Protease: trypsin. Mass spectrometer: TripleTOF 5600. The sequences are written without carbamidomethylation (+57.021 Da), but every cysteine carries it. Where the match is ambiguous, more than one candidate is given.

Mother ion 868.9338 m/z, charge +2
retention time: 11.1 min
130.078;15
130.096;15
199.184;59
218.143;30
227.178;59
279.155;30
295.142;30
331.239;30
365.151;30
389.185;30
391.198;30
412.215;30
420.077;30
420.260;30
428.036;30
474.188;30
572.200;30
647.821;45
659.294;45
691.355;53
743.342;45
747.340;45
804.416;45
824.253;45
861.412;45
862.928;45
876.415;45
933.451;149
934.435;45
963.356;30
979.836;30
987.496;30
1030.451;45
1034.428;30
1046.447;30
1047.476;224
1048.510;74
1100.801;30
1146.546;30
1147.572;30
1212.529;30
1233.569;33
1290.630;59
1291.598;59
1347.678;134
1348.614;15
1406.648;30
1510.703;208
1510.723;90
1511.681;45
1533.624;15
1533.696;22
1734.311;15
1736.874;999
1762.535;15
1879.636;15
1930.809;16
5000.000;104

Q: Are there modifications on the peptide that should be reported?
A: No, none to report.

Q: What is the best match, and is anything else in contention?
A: IIYGGSVNGANCAELAK [99%]

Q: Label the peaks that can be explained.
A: y3 at 331.239, y6 at 691.355, y8 at 876.415, y9 at 933.451, y10 at 1047.476, y11 at 1146.546, y12 at 1233.569, y13 at 1290.630, y15 at 1510.703, b2 at 227.178, b8 at 804.416, b14 at 1406.648, y10-17 at 1030.451, y15-17(2+) at 747.340, a2 at 199.184, precursor at 1736.874, internal-IYGG at 391.198

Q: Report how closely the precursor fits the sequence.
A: Calculated m/z: 868.9354; error: -1.9 ppm.

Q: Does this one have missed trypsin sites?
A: No, none.